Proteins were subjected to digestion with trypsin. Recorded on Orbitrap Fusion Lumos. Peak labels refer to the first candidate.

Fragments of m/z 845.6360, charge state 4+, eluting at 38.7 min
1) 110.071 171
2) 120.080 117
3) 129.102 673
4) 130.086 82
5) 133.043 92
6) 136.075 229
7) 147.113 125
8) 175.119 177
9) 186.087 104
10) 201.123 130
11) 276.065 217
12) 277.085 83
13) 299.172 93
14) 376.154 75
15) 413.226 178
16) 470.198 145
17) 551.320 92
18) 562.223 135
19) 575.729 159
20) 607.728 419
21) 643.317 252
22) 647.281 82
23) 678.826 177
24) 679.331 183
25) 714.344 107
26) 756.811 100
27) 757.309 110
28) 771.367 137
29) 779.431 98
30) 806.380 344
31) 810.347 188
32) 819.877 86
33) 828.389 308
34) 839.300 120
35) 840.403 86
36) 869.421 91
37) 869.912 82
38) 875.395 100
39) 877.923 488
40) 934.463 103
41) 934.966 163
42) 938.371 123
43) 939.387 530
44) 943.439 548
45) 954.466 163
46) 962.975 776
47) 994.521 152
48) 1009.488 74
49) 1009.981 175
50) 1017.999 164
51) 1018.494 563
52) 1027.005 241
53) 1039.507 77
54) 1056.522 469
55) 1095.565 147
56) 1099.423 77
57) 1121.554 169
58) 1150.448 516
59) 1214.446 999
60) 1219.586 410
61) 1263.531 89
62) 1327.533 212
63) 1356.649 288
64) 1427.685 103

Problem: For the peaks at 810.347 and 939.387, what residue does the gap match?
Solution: Gap of 129.040 observed, consistent with residue mass 129.043 for glutamate (E).

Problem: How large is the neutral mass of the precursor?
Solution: 3378.515 Da; that is (m/z − 1.00728) times 4.

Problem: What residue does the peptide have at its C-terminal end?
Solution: That is arginine (R).

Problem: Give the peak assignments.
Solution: 175.119 (y1 +R) | 413.226 (y3 +HT) | 643.317 (y5 +TE) | 806.380 (y6 +Y) | 943.439 (y7 +H) | 1056.522 (y8 +L) | 1219.586 (y9 +Y) | 1356.649 (y10 +H) | 678.826 (y10^2+) | 1427.685 (y11 +A) | 714.344 (y11^2+) | 771.367 (y12^2+ +N) | 828.389 (y13^2+ +N) | 877.923 (y14^2+ +V) | 934.463 (y15^2+ +I) | 962.975 (y16^2+ +G) | 1027.005 (y17^2+ +Q) | 277.085 (b2 +M[Oxidation]E) | 376.154 (b3 +V) | 647.281 (b5 +RD) | 810.347 (b6 +Y) | 939.387 (b7 +E) | 470.198 (b7^2+) | 1099.423 (b8 +C[Carbamidomethyl]) | 1214.446 (b9 +D) | 607.728 (b9^2+) | 1327.533 (b10 +I) | 756.811 (b12^2+ +QG) | 819.877 (y13-NH3^2+) | 954.466 (y16-NH3^2+) | 1017.999 (y17-H2O^2+) | 1018.494 (y17-NH3^2+) | 875.395 (b7-CH4SO) | 1150.448 (b9-CH4SO) | 1263.531 (b10-CH4SO) | 186.087 (internal-QG) | 276.065 (internal-C[Carbamidomethyl]D) | 299.172 (internal-IQG) | 110.071 (H immonium) | 133.043 (C(cam) immonium) | 136.075 (Y immonium) | 679.331 (y10^2+ iso1) | 757.309 (b12^2+ iso1) | 934.966 (y15^2+ iso1)

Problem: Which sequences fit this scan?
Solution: M[Oxidation]EVRDYEC[Carbamidomethyl]DIQGIVNNAHYLHYTEHTR (prob. 0.99)

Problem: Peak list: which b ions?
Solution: b2, b3, b5, b6, b7, b8, b9, b10 and b12.